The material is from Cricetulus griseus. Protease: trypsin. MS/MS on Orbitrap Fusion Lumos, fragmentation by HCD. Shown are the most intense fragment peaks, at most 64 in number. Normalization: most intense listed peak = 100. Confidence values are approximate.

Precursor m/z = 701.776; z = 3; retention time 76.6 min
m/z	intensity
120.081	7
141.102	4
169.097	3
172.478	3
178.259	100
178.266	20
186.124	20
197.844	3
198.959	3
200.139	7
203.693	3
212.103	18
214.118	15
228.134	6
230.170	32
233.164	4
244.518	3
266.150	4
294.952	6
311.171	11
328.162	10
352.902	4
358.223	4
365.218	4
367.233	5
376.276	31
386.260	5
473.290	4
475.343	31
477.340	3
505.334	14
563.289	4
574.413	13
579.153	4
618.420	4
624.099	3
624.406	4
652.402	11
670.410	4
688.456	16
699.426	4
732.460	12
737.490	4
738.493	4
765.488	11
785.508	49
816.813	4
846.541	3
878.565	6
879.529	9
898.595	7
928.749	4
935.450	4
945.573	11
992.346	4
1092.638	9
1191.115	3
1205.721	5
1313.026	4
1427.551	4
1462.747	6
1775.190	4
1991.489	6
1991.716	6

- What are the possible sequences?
  NVNIFK[TMT6plex]FIIPNVVK[TMT6plex]
Assignment confidence: high, 99%
Alternative assignments: none close

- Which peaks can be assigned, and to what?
  376.276 y1
475.343 y2
574.413 y3
688.456 y4
785.508 y5
898.595 y6
214.118 b2
328.162 b3
945.573 b6
473.290 b6^2
1092.638 b7
1205.721 b8
699.426 b10-H2O^2
186.124 a2
311.171 internal PNV
618.420 internal IFK[TMT6plex]
652.402 internal FK[TMT6plex]F
732.460 internal NIFK[TMT6plex]
765.488 internal IFK[TMT6plex]F
120.081 imm. F
230.170 tag ion

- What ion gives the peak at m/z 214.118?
  m/z 214.118 is labelled b2, which refers to the first 2 residues (NV), charge 1+.

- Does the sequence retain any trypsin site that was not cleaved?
  It contains 1, located after K6.

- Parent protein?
  L-lactate dehydrogenase (I79_017480, G3I255), residues 142 to 155; it is shared, with other genes numbering 5.

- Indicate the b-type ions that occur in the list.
  b2, b3, b6, b7 and b8.